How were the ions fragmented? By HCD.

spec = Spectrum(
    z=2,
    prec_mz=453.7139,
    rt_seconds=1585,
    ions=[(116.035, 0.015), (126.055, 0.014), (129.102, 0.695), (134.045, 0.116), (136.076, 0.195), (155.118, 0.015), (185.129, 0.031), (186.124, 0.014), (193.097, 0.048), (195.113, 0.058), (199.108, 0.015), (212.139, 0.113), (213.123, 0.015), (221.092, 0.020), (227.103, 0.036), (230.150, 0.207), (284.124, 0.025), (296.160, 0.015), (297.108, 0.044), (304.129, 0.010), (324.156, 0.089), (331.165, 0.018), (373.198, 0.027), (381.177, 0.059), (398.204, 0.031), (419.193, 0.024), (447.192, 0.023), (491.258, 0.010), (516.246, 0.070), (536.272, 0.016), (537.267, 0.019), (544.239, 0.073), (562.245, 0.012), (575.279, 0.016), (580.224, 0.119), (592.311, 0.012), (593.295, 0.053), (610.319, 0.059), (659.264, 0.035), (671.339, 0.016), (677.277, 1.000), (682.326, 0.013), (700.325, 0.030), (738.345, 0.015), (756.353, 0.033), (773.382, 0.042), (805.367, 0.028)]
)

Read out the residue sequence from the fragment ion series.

Precursor (2+) at m/z 453.7139: neutral mass 905.413 Da.

Series: y; read from: C-terminus; start: water plus a proton (19.018):
y1 134.045: +115.027 = D
y2 297.108: +163.063 = Y
y 580.224: +283.116 = a gap consistent with P + W
y 677.277: +97.053 = P
y 805.367: +128.090 = K
From: last y ion; to: whole peptide (MH+); difference: 101.05 = T

Take a proton (1.007) as the start and read the b series from the N-terminus:
b2 230.150: +229.143 = a gap consistent with K + T
b 610.319: +380.169 = an unassigned stretch
b 773.382: +163.063 = Y
From the final b ion to the whole peptide (MH+ minus water): 115.03 = D

Reading, N- to C-terminus: TKP<283.116>YD (unresolved stretches are given as masses).

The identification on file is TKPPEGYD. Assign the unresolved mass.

Gap 283.116 -> PEG (283.117)
Calculated mass 905.413 Da; observed 905.413 Da.

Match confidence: confident, 99%
Identified fragments: [(116.035, "y1-H2O"), (134.045, "y1"), (136.076, "Imm-Y"), (193.097, "internal GY-CO"), (195.113, "internal PP"), (199.108, "internal PE-CO"), (212.139, "b2-H2O"), (213.123, "b2-NH3"), (221.092, "internal GY"), (227.103, "internal PE"), (230.150, "b2"), (284.124, "internal PEG"), (297.108, "y2"), (324.156, "internal PPE"), (381.177, "internal PPEG"), (536.272, "b5-NH3"), (544.239, "internal PPEGY"), (580.224, "y5"), (592.311, "b6-H2O"), (593.295, "b6-NH3"), (610.319, "b6"), (659.264, "y6-H2O"), (677.277, "y6"), (756.353, "b7-NH3"), (773.382, "b7"), (805.367, "y7")]